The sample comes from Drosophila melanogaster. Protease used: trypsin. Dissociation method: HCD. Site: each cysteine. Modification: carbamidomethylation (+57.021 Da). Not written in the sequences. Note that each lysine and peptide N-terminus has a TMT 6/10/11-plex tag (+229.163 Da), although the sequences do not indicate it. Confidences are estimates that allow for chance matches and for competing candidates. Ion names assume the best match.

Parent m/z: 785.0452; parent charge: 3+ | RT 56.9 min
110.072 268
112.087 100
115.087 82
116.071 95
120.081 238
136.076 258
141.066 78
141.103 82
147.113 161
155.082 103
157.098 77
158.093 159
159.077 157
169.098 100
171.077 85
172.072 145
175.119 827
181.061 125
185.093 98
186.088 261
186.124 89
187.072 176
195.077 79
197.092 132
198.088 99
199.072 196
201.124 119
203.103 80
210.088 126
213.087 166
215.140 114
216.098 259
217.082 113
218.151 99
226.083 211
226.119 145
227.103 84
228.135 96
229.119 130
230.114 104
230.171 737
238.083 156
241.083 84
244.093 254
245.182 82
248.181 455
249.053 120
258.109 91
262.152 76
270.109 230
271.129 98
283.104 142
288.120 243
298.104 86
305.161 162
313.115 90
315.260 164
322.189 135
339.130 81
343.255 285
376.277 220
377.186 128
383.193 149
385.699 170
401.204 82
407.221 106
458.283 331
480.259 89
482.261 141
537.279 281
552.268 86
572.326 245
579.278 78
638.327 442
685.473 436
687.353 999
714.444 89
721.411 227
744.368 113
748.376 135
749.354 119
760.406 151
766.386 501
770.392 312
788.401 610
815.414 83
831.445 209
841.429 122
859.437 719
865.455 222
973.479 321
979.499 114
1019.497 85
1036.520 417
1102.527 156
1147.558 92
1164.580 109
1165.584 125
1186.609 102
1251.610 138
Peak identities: [(112.087, "R-NH3 immonium"), (120.081, "F immonium"), (141.066, "internal-TG-H2O"), (158.093, "y1-NH3"), (159.077, "internal-TG"), (172.072, "internal-GN"), (175.119, "y1"), (186.088, "internal-AN"), (198.088, "internal-SQ-H2O"), (199.072, "internal-DT-H2O"), (216.098, "internal-SQ"), (217.082, "internal-DT"), (226.083, "internal-NE-H2O"), (228.135, "internal-VQ"), (230.114, "internal-QT"), (230.171, "whole tag"), (244.093, "internal-NE"), (270.109, "internal-DTA-H2O"), (288.120, "internal-DTA"), (305.161, "y2-NH3"), (315.260, "a1"), (322.189, "y2"), (343.255, "b1"), (458.283, "b2"), (480.259, "y4"), (537.279, "y5"), (572.326, "b3"), (638.327, "y6"), (687.353, "b4"), (748.376, "y7-H2O"), (749.354, "y7-NH3"), (760.406, "a5"), (766.386, "y7"), (770.392, "b5-H2O"), (788.401, "b5"), (831.445, "a6"), (841.429, "b6-H2O"), (859.437, "b6"), (865.455, "y8"), (973.479, "b7"), (979.499, "y9"), (1019.497, "y10-NH3"), (1036.520, "y10"), (1102.527, "b8"), (1147.558, "y11-NH3"), (1164.580, "y11"), (1165.584, "y11 isotope"), (1251.610, "y12")]
Sequence: LDNDTANESQGNVQTGSAFR
How sure: firm, 99%
PTMs: only the fixed ones | Formula: C93[13C]4H154N29[15N]O38 | Monoisotopic mass: 2352.1145 Da | Explained intensity: 64% | Cleavages seen: 18 of 19 | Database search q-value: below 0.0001 | Protein: ATP-binding cassette sub-family B member 6 (Hmt-1, Q9VF20) | Organism: Drosophila melanogaster | Neutral mass: 2352.114 Da | Stretches of unproven order: S17-A18